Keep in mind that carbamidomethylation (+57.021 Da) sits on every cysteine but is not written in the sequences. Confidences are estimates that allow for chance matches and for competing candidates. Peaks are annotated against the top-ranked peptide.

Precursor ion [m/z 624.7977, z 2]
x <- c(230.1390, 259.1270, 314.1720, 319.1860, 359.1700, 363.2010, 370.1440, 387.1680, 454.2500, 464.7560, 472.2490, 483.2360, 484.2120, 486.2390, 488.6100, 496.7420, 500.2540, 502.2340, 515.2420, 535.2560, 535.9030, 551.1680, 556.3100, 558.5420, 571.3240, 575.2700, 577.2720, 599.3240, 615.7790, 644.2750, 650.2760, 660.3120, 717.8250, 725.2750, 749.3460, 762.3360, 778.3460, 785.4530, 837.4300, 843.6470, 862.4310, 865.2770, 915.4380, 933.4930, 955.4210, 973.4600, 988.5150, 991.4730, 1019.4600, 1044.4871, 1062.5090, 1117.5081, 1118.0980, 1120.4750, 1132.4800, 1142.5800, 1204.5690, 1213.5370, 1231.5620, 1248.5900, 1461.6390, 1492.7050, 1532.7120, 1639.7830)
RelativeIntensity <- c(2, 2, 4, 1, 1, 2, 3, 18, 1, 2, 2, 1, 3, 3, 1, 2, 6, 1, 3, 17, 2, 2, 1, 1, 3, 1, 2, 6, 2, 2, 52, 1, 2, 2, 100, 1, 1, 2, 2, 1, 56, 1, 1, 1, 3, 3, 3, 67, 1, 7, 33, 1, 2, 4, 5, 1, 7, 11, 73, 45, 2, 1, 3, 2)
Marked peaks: y3 (363.2010), y5 (535.2560), y6 (650.2760), y7 (749.3460), y8 (862.4310), y9 (991.4730), y10 (1062.5090), b3 (387.1680), b4 (500.2540), b5 (599.3240), y5-H2O++ (259.1270), y9-H2O (973.4600), a3 (359.1700), a5 (571.3240), precursor (1248.5900), int(AEI) (314.1720)
Best hit: WAEIVDGDTSR [confident]
PTMs: none
Share of listed intensity explained: 70%
Bonds covered: 7 of 10
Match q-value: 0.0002
Cleavage: one end was not made by the enzyme
Order not shown by the fragments: G7-D8, T9-R11

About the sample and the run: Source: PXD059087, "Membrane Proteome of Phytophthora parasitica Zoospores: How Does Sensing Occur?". The sample under study is from Phytophthora nicotianae. Experimental condition: material: zoospore flagella membrane fraction; time: zoospore stage; medium: V8 liquid medium, then 2% water agar for 7 days, zoospores released in water; extract: membrane-enriched (Mem-PER), SDS-PAGE gel band in-gel tryptic digest. The peptides come from proteins digested with trypsin. Run on timsTOF Pro.